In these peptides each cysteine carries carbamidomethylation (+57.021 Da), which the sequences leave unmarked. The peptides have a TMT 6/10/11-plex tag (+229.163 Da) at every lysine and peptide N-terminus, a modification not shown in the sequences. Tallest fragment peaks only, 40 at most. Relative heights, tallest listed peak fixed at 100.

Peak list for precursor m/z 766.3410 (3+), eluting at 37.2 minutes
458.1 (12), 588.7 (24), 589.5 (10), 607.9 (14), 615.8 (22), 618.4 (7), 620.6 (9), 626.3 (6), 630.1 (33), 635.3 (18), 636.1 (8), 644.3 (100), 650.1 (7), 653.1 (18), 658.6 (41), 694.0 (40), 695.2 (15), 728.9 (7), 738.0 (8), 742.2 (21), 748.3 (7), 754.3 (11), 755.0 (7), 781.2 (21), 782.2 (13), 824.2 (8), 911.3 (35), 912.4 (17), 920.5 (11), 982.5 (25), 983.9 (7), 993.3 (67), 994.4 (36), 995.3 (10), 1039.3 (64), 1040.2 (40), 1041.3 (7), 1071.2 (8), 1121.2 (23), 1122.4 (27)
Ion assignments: 993.3: b6; 1039.3: y10; 658.6: b9++; 694.0: b10++; 1040.2: y10 isotope; 994.4: b6 isotope; 911.3: y8; 630.1: b8++; 588.7: y11++; 781.2: b4; 653.1: y12++; 912.4: y8 isotope; 695.2: y6; 782.2: b4 isotope; 458.1: b2; 920.5: y16++; 824.2: y7; 618.4: b3
Candidate: IDCYPDQHGASETSCTAR
Est. probability: 0.99
Calculated monoisotopic mass: 2296.0051 Da
Share of listed intensity explained: 58%
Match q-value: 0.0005
Protein: Sucrase-isomaltase, intestinal (Mgam, A0A571BF69)
Protein positions: 2727-2744
Organism: Mus musculus
Neutral mass: 2296.001 Da
Stretches of unproven order: I1-D2, P5-D6, T13-R18

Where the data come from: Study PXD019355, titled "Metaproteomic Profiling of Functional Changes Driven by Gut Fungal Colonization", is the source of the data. Taxon: Mus musculus. Sample conditions: material: jejunal tissue. Proteins were digested with trypsin. The fragmentation method was CID, and the measurements were made on Orbitrap Fusion Lumos. Expect fragment mass errors of up to 0.5 m/z.